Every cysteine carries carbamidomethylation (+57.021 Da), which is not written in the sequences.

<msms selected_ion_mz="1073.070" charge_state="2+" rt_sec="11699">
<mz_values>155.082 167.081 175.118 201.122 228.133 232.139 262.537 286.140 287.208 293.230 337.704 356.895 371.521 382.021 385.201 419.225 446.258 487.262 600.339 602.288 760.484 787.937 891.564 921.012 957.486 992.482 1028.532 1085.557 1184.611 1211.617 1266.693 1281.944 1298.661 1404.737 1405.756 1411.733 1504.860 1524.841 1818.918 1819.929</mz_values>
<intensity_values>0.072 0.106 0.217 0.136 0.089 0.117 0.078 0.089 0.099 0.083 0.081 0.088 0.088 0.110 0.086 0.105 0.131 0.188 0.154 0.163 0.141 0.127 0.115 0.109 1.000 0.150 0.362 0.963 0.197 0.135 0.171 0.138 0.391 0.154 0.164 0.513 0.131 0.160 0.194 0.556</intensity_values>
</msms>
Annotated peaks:
ion	m/z
y1	175.118
y10	957.486
y11	1028.532
y12	1085.557
y13	1184.611
y14	1298.661
y15	1411.733
y16	1524.841
b6-H2O	602.288
b13-H2O	1266.693
internal SL	201.122
internal LN	228.133
internal FSLA	419.225
Ranking:
1. SNFSLAILNVGAPAAGMNAAVR via the M+1 peak - 90%
Mods: none | Backbone bonds with an ion: 8 of 21 | Taxon: Homo sapiens | Observed mass: 2144.125 Da (M+1 peak)

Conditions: This one is from Homo sapiens. Experimental condition: material: colon mucosa biopsy (sigmoid); clinical group: ulcerative colitis (non-inflamed tissue); method: nanoLC C18, Q Exactive Plus, positive DDA, label-free. Protein digestion was performed with trypsin. Fragmentation | HCD.